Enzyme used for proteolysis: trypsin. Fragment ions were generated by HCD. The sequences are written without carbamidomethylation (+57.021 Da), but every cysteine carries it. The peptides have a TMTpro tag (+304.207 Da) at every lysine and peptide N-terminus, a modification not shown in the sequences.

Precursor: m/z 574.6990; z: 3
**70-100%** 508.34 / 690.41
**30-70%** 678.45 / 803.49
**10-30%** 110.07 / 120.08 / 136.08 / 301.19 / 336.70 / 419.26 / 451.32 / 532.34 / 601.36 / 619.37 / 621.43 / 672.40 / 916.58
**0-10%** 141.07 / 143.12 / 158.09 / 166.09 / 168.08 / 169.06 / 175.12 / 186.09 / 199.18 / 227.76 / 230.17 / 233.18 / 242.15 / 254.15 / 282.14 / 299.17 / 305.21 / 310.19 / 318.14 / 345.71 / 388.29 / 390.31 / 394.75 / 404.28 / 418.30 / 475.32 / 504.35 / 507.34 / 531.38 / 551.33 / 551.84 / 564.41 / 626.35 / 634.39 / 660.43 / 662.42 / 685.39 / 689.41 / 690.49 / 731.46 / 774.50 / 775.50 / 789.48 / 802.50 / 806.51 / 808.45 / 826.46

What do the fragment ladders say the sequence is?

The precursor m/z of 574.6990 at charge 3+ translates to a neutral mass of 1721.075 Da.

y ladder from the C-terminus, baseline water + proton = 19.018:
y1 451.32: +432.30 = K(+304.21)
y2 508.34: +57.02 = G
y3 621.43: +113.09 = L/I
y4 678.45: +57.02 = G
y5 806.51: +128.06 = Q
Step from the final y ion to the whole peptide (MH+): 915.57 = an unresolved gap

From a start of one proton (1.007), the b ions read from the N-terminal end:
b1 419.26: +418.25 = N with the terminal +304.21
b2 532.34: +113.08 = L/I
b3 619.37: +87.03 = S
b4 690.41: +71.04 = A
b5 803.49: +113.08 = L/I
b6 916.58: +113.09 = L/I

Match: NISAIIQGIGK, calculated mass 1721.070 Da. The masses do not tell L from I, so that choice is not read from the ladders.

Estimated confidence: 99%
Fragment annotation:
ion	m/z
internal QG-CO	158.09
internal QG	186.09
internal IQ	242.15
internal IQG	299.17
whole tag	305.21
b1	419.26
y1	451.32
a2	504.35
y2	508.34
b2	532.34
b3-H2O	601.36
b3	619.37
y3	621.43
a4	662.42
b4-H2O	672.40
y4	678.45
b4	690.41
a5	775.50
y5-NH3	789.48
b5	803.49
y5	806.51
b6	916.58